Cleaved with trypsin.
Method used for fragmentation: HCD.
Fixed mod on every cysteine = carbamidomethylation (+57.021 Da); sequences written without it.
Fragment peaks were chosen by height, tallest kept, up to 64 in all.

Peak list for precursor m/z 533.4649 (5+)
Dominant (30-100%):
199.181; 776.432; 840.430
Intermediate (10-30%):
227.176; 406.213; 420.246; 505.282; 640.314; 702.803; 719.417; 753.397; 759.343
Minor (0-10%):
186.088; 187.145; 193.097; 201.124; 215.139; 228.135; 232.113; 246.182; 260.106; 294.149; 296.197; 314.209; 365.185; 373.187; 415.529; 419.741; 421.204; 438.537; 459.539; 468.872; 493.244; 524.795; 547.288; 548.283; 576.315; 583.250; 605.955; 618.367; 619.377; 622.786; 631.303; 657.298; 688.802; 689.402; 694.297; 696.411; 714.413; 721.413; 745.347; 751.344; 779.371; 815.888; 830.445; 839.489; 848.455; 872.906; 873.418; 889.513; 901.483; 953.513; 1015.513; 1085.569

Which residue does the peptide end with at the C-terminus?
Lysine, i.e. K.

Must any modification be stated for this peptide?
No modifications to list.

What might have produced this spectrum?
KDDSHPVHVDNCILNAETLVCVK - 99%

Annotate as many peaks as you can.
  246.182 y2
  406.213 y3
  415.529 b11^3
  468.872 b12^3
  505.282 y4
  548.283 int. PVHVD
  583.250 b5
  605.955 b16^3
  618.367 y5
  622.786 b11^2
  694.297 b12-NH3^2
  702.803 b12^2
  719.417 y6
  759.343 b13^2
  779.371 b7
  815.888 b14^2
  830.445 y7-H2O
  848.455 y7
  872.906 b15^2
  901.483 y8-H2O
Probable second peptide in the scan: LISLFQAM[Oxidation]K, charge 2, m/z 533.80; its peaks: b2 227.176, y2 294.149, b3 314.209, y3 365.185, y4 493.244, y5 640.314, y6 753.397, y7 840.430, y8 953.513